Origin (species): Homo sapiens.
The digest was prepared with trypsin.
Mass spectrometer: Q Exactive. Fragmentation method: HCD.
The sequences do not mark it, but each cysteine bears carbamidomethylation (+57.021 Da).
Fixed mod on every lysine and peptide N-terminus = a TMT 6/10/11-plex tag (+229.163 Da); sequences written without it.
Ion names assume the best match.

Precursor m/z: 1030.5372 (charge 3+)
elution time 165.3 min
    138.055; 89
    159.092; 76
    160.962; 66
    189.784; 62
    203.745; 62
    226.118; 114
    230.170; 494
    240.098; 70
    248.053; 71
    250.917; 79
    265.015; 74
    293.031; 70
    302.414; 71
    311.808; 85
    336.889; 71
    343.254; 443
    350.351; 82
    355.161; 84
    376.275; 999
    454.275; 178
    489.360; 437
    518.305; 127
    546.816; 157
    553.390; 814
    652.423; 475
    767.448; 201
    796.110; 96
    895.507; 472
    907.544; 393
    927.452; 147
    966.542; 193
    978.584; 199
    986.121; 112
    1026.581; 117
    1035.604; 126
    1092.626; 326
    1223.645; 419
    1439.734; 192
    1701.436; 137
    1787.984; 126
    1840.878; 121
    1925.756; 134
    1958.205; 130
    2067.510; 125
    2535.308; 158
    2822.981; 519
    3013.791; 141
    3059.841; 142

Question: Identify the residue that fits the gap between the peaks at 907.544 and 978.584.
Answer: The spacing of 71.040 matches alanine (A), whose residue mass is 71.037.

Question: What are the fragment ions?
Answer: y1 at 376.275; b3 at 553.390; whole tag at 230.170; y3 at 652.423; y5 at 895.507; b1 at 343.254; y2 at 489.360; b6 at 907.544; b9 at 1092.626; y4 at 767.448; b7 at 978.584; y6 at 966.542; b12 at 1439.734; b8 at 1035.604; PQ internal at 226.118; PQE internal at 355.161; W immonium at 159.092

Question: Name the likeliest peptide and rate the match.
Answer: LPLPQEAGGMSELQWEQAQDYLK (prob. 99%)

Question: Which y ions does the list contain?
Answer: y1, y2, y3, y4, y5 and y6.